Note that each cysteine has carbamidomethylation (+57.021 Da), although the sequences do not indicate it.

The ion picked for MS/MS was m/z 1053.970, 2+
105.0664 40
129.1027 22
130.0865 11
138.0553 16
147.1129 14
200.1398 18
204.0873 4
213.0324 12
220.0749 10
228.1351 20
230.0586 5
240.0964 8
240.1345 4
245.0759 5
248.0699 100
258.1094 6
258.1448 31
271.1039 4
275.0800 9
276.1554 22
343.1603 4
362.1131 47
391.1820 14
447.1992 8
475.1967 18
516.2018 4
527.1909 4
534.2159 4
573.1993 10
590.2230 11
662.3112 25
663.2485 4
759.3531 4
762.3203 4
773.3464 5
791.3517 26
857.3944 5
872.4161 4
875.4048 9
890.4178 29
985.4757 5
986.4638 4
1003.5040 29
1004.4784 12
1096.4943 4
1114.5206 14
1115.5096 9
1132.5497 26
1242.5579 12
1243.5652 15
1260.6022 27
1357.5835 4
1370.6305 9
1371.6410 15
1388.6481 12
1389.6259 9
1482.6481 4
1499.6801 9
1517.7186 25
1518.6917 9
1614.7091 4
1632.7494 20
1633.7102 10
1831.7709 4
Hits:
1) SCNLDEQQELVERDDEK (99%)
Mods: only the fixed ones; Theoretical neutral mass: 2105.9171 Da; Matched intensity: 73%; Bond coverage: 13 of 16; From protein: Receptor-type tyrosine-protein phosphatase C (PTPRC, P08575); Protein positions: 609-625; Protein's organism: Homo sapiens; Measured neutral mass: 2105.925 Da; Stretches of unproven order: S1-C2, E6-Q7, R13-D14
Peaks accounted for: y1-H2O = 129.1027; y1-NH3 = 130.0865; y1 = 147.1129; int(NL-CO) = 200.1398; a2 = 220.0749; int(NL) = 228.1351; b2-H2O = 230.0586; int(EQ-H2O) = 240.0964; int(DE) = 245.0759; b2 = 248.0699; int(EQ) = 258.1094; y2-H2O = 258.1448; int(CN) = 275.0800; y2 = 276.1554; int(NLD) = 343.1603; b3 = 362.1131; y3 = 391.1820; a4 = 447.1992; b4 = 475.1967; int(ERDD) = 516.2018; b5-NH3 = 573.1993; b5 = 590.2230; y5 = 662.3112; y12++ = 759.3531; y6-H2O = 773.3464; y6 = 791.3517; y7-H2O = 872.4161; y7 = 890.4178; y8 = 1003.5040; y9-NH3 = 1115.5096; y9 = 1132.5497; y10 = 1260.6022; y11-NH3 = 1371.6410; y12 = 1517.7186; y13-H2O = 1614.7091; y13 = 1632.7494; b15 = 1831.7709

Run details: Derived from Homo sapiens. Experimental condition: material: peripheral blood mononuclear cells; treatment: inflammatory stimulation; extract: cytoplasmic protein fraction; method: Q Exactive, shotgun LC-MS/MS. The protease here was trypsin. Fragmentation: HCD.